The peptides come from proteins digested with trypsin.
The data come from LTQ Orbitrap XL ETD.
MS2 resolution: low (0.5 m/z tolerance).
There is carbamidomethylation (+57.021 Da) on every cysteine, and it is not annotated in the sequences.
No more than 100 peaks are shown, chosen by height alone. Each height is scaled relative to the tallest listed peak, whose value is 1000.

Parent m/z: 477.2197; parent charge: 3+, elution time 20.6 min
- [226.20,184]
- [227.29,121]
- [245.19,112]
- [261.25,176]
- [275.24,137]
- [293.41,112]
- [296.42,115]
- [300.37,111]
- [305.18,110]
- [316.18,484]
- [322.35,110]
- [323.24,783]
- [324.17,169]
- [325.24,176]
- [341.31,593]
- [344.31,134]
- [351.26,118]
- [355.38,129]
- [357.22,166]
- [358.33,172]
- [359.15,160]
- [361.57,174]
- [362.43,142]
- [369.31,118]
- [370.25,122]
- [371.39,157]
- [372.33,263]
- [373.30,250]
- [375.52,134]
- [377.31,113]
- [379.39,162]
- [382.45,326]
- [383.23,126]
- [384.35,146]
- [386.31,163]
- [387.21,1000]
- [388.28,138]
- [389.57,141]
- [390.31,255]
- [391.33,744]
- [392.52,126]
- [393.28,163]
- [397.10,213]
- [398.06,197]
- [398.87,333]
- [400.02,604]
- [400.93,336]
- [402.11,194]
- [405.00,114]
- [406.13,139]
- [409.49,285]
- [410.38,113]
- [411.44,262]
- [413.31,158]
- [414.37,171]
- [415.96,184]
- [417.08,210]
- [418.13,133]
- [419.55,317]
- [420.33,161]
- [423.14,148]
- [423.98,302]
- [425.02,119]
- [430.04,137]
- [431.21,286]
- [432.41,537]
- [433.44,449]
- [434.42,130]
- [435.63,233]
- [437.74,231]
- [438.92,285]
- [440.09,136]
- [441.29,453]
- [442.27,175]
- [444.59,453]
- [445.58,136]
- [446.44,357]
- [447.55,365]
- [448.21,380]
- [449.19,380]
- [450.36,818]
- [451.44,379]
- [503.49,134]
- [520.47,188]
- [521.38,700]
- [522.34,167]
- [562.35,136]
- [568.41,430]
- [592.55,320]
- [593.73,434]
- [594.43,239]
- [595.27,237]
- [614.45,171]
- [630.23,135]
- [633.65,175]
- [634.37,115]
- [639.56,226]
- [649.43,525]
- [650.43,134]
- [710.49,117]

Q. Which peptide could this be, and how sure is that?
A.
  DKFENM[Oxidation]GAQM[Oxidation]VK (prob. 99%)

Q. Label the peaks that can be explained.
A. y3 +M[Oxidation]VK at 393.28; y4 +Q at 521.38; y5 +A at 592.55; y6 +G at 649.43; y7++ +M[Oxidation] at 398.87; y10++ +FEN at 593.73; b5 at 634.37; b3 or b6++ at 391.33; y9++ or b4 at 520.47; y4 M+1 at 522.34; y6 M+1 at 650.43